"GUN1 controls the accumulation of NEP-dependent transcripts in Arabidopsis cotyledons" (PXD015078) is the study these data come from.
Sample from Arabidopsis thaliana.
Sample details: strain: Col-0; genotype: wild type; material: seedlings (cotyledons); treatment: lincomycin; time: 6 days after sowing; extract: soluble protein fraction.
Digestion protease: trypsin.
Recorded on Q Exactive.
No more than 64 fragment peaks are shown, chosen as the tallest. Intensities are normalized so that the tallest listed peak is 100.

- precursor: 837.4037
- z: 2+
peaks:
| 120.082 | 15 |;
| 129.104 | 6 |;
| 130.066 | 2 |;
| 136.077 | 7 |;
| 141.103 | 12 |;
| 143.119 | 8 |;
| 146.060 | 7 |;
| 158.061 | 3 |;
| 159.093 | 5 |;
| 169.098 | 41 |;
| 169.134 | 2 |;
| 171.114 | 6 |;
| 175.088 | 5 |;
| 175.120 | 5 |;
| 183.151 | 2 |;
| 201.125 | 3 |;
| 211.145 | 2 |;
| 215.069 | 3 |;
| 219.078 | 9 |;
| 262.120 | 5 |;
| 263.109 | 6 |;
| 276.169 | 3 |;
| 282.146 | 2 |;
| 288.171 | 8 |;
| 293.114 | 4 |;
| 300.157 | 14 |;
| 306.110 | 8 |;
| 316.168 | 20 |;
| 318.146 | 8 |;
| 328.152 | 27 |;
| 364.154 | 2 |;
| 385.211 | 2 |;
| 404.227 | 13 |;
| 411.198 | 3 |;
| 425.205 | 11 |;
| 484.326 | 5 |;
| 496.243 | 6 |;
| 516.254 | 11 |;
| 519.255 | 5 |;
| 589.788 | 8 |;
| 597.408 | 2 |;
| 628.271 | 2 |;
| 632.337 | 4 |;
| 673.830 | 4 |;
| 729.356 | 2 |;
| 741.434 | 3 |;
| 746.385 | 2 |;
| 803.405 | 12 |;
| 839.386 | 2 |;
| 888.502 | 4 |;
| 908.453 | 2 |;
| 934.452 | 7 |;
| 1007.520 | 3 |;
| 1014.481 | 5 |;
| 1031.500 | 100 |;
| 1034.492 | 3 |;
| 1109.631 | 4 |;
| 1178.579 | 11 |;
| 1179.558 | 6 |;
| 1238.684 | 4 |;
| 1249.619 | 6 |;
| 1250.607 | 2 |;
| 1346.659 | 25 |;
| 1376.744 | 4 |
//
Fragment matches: 175.120 (y1 +R); 276.169 (y2 +T); 404.227 (y3 +Q); 519.255 (y4 +D); 632.337 (y5 +I); 746.385 (y6 +N); 803.405 (y7 +G); 934.452 (y8 +M); 1031.500 (y9 +P); 516.254 (y9^2); 1178.579 (y10 +F); 589.788 (y10^2); 1346.659 (y12 +PA); 673.830 (y12^2); 215.069 (b2 +[Formyl]-EG); 328.152 (b3 +L); 425.205 (b4 +P); 496.243 (b5 +A); 729.356 (y6-NH3); 1014.481 (y9-NH3); 300.157 (a3); 141.103 (int PA-CO); 143.119 (int GL-CO); 169.098 (int PA); 171.114 (int GL); 183.151 (int LP-CO); 211.145 (int LP); 316.168 (int PAF); 120.082 (immonium F)
Rank 1: [Formyl]-EGLPAFPMGNIDQTR
Estimated probability: 90%
Mods: formylation on the N-terminus
Chemical formula: C72H112N20O24S
Calculated mass: 1672.7879 Da
Precursor mass error: +3.0 ppm
Cleavages seen: 13 of 14
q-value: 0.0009
Protein's organism: Arabidopsis thaliana
Neutral mass: 1672.793 Da
Order not fixed by the main ion series: E1-G2